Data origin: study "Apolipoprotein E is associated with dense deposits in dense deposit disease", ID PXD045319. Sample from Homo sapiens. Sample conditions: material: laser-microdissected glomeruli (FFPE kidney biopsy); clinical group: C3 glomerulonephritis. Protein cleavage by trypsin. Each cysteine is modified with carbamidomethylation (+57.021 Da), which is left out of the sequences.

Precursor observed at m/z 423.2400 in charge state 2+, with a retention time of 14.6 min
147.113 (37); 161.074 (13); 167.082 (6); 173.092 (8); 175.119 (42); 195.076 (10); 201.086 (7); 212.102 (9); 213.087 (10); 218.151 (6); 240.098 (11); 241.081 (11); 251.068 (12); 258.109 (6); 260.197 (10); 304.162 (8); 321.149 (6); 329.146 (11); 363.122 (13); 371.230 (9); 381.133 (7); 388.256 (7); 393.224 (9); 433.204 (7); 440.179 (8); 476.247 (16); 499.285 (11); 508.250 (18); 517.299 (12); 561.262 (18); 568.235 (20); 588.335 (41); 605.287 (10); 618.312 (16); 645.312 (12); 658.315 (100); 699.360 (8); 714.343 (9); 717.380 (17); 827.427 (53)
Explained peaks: y1 at 147.113; y2 at 218.151; b3 at 371.230; b4 at 499.285; y5 at 588.335; b6 at 699.360; y6 at 717.380
ID: KEIQEAK, high
Modifications: none
Formula: C36H64N10O13
Theoretical neutral mass: 844.4654 Da
Intensity explained: 20%
Cleavages seen: 6 of 6
Observed mass: 844.465 Da
Stretches of unproven order: none